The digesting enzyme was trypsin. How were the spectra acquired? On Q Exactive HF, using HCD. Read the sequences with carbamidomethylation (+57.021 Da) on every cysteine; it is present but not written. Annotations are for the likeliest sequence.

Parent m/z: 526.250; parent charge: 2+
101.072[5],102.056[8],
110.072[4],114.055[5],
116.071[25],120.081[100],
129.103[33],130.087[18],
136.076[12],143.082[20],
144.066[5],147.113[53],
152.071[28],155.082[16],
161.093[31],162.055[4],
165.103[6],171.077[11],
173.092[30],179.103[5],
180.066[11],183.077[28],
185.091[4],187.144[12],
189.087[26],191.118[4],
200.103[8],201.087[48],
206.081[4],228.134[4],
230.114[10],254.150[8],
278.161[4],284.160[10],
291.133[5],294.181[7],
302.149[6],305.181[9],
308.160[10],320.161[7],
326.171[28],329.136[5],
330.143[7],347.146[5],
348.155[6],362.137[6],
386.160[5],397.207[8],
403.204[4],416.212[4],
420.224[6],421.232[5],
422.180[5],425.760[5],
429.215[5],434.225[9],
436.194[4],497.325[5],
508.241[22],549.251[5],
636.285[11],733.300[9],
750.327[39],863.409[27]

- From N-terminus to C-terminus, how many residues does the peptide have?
  The peptide has 10 residues.

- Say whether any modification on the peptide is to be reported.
  Negative.

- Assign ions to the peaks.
  imm E 102.056
y1-H2O 129.103
y1-NH3 130.087
y1 147.113
a2 161.093
b2-H2O 171.077
b2 189.087
b3-H2O 284.160
y3 305.181
b4 416.212
y4 434.225
y5 549.251
y6 636.285
y7-NH3 733.300
y7 750.327
y8 863.409

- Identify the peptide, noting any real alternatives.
  - STLNSDEGTK (99%)

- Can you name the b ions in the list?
  b2 and b4.